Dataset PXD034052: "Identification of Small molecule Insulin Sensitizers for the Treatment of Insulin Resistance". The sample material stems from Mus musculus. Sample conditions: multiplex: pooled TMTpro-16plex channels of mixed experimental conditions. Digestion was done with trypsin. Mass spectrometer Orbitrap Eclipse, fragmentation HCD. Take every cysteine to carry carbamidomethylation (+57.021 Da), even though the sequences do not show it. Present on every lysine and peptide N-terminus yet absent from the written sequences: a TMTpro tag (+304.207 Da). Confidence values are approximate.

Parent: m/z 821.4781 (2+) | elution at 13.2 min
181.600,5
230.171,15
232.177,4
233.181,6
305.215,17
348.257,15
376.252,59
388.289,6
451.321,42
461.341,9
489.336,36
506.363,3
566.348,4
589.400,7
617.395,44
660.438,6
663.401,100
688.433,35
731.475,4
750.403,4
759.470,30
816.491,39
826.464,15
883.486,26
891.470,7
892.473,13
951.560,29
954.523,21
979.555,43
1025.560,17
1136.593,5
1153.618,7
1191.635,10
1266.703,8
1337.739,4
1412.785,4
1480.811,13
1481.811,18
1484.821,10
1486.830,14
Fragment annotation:
305.215 intact tag
348.257 a1+
376.252 b1+
451.321 y1+
461.341 a2+
489.336 b2+
566.348 y2+
589.400 a3+
617.395 b3+
660.438 a4+
663.401 y3+
688.433 b4+
731.475 a5+
759.470 b5+
816.491 b6+
826.464 y4+
883.486 y5+
951.560 a7+
954.523 y6+
979.555 b7+
1025.560 y7+
1136.593 y8-NH3+
1153.618 y8+
1191.635 b9+
1266.703 y9+
Likeliest peptide: AIQAAGYPDK (high, 99%)
Mods: only the fixed ones
Chemical formula: C62[13C]14H122N14[15N]4O21
Theoretical neutral mass: 1640.9383 Da
Intensity explained: 83%
Bond coverage: 9 of 9
From protein: Beta-enolase (Eno3, P21550)
Location: 230-239
Organism: Mus musculus
Peptide ends: one end was not made by the enzyme